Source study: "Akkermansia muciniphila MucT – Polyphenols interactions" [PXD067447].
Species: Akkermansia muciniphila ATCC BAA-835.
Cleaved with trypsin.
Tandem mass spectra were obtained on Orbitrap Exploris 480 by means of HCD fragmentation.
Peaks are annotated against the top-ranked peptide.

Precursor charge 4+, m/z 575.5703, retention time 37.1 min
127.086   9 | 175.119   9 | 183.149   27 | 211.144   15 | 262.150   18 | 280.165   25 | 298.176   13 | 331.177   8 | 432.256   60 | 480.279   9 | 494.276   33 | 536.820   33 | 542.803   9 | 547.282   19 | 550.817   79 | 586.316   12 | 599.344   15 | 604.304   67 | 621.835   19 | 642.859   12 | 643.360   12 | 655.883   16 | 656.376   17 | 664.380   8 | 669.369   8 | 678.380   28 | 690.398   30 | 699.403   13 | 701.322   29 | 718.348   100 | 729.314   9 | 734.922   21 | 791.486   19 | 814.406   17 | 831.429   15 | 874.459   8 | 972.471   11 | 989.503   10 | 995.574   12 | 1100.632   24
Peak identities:
- 175.12: y1+
- 183.15: int. IP-CO
- 211.14: int. IP
- 262.15: y2+
- 280.17: int. PIS-H2O
- 298.18: int. PIS
- 432.26: y4+
- 494.28: b8++
- 547.28: y5+
- 550.82: b9++
- 599.34: b10++
- 604.30: y6+
- 655.88: b11++
- 690.40: b12-H2O++
- 699.40: b12++
- 701.32: y7-NH3+
- 718.35: y7+
- 734.92: b13++
- 814.41: y8-NH3+
- 831.43: y8+
- 874.46: b7+
- 972.47: y10-NH3+
- 989.50: y10+
- 1100.63: b9+
Best hit: MRFPKVDIIPISALNGDGISR (prob. 0.99)
Molecular formula: C102H171N29O29S | Calculated mass: 2298.2518 Da | Explained intensity: 75% | Bond coverage: 13 of 20 | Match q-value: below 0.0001 | From protein: GTPase Obg (obg, B2UQ30) | Protein's organism: Akkermansia muciniphila